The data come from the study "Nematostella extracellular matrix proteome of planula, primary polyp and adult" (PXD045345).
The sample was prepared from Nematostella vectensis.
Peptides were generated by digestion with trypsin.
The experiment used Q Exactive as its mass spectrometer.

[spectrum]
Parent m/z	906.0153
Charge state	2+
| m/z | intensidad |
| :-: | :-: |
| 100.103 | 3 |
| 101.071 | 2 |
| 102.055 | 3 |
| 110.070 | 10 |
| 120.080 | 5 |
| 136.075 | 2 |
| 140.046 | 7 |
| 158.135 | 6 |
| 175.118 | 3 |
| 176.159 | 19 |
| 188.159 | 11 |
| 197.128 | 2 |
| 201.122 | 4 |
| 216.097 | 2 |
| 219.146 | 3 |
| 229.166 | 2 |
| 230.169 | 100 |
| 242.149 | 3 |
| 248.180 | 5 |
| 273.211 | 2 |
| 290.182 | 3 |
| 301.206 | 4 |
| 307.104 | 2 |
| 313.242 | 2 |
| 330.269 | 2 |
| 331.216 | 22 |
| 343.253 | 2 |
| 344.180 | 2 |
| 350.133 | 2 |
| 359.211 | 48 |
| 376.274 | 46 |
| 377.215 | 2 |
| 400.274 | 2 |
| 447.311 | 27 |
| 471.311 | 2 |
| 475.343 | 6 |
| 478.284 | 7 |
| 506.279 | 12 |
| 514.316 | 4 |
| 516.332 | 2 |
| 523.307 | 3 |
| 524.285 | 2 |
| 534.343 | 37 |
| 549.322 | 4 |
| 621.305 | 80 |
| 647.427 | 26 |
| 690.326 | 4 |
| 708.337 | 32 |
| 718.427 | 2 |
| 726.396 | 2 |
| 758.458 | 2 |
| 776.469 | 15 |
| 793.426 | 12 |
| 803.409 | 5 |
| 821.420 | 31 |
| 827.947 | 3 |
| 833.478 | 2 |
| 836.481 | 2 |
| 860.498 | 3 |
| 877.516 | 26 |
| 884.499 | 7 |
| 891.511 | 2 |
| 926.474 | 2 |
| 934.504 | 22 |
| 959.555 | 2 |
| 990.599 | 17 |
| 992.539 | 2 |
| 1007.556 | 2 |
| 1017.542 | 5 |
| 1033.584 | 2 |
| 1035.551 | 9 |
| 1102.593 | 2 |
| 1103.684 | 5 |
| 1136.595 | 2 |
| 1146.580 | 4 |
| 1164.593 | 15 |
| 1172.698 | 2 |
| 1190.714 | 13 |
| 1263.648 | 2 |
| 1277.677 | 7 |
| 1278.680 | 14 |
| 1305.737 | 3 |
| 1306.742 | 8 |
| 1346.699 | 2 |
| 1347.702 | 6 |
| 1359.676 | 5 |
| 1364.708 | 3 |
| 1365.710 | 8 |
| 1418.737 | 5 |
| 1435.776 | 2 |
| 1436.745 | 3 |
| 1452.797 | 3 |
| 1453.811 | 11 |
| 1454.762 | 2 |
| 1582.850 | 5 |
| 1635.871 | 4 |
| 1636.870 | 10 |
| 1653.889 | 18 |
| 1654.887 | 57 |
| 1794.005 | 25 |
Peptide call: (+229.16)-EFDSLLTELSAK(+229.16) (confidence 99%)
Mods: a TMT 6/10/11-plex tag on the N-terminus and a TMT 6/10/11-plex tag on K12 | Theoretical neutral mass: 1810.0130 Da | Matched intensity: 66% | Bonds covered: 11 of 11 | From protein: Doublecortin domain-containing protein (NEMVEDRAFT_v1g94939, A7RVP9) | Species: Nematostella vectensis | Stretches of unproven order: none
Assignments:
m/z 376.27: y1
m/z 447.31: y2
m/z 534.34: y3
m/z 647.43: y4
m/z 776.47: y5
m/z 877.52: y6
m/z 990.60: y7
m/z 1103.68: y8
m/z 1190.71: y9
m/z 1305.74: y10
m/z 1452.80: y11
m/z 359.21: b1
m/z 506.28: b2
m/z 621.31: b3
m/z 708.34: b4
m/z 821.42: b5
m/z 934.50: b6
m/z 1035.55: b7
m/z 1164.59: b8
m/z 1277.68: b9
m/z 1364.71: b10
m/z 516.33: y3-H2O
m/z 758.46: y5-H2O
m/z 1172.70: y9-H2O
m/z 690.33: b4-H2O
m/z 803.41: b5-H2O
m/z 1017.54: b7-H2O
m/z 1146.58: b8-H2O
m/z 1346.70: b10-H2O
m/z 331.22: a1
m/z 478.28: a2
m/z 793.43: a5
m/z 1007.56: a7
m/z 1136.60: a8
m/z 201.12: internal-SL
m/z 344.18: internal-LTE
m/z 350.13: internal-FDS
m/z 102.06: imm. E
m/z 120.08: imm. F
m/z 230.17: tag ion